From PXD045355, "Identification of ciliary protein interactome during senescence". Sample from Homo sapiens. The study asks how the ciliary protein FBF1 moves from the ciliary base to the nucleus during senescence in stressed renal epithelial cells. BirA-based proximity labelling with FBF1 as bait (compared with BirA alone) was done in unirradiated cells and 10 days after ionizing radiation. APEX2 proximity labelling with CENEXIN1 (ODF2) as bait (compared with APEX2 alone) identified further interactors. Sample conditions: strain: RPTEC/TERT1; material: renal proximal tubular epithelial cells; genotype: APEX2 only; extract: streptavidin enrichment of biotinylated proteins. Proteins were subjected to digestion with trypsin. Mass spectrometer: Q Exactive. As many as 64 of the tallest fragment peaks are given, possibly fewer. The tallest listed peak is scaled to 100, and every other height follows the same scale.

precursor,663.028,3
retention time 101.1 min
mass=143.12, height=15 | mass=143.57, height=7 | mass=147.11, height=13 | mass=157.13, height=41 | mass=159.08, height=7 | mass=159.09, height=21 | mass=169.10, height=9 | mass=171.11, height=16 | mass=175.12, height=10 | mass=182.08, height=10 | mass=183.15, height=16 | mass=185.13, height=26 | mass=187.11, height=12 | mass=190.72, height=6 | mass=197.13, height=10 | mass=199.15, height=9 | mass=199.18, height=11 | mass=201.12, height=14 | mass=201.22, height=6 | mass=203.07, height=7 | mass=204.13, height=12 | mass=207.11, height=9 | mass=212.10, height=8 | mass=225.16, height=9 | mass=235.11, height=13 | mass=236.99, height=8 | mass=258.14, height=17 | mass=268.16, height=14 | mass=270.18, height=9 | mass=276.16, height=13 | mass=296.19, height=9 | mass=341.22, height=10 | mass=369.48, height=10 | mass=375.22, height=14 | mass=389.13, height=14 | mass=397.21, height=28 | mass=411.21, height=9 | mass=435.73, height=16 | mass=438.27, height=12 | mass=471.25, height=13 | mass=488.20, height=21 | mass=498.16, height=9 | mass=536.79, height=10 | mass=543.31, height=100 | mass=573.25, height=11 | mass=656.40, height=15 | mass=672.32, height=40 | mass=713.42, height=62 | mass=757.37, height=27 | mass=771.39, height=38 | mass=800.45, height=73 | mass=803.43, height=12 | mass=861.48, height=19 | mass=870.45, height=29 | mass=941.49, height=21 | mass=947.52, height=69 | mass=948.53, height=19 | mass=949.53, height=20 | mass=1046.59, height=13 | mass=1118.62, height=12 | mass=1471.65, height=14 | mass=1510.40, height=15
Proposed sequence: ALDSDAVVVAVFSGLPAVEK
Posterior probability: 99%
Close rivals: none in contention
Modifications: none
Intensity explained: 65%
Protein: E3 ubiquitin-protein ligase TRIM37 (TRIM37, O94972)
Location: 832-851
Fragment ions: 543.31 is y5 | 800.45 is y8 | 947.52 is y9 | 713.42 is y7 | 157.13 is a2 | 672.32 is b7 | 771.39 is b8 | 870.45 is b9 | 397.21 is int(PAVE) | 185.13 is b2 | 941.49 is b10 | 949.53 is y19-H2O++ | 258.14 is y2-H2O | 171.11 is int(AV) | 656.40 is y6 | 143.12 is int(AV-CO) | 375.22 is y3 | 389.13 is int(DSDA) | 268.16 is int(GLP) | 1046.59 is y10 | 235.11 is int(FS) | 147.11 is y1 | 276.16 is y2 | 573.25 is b6 | 169.10 is int(PA) | 270.18 is int(AVV) | 199.15 is int(VV) | 207.11 is int(FS-CO) | 203.07 is int(DS)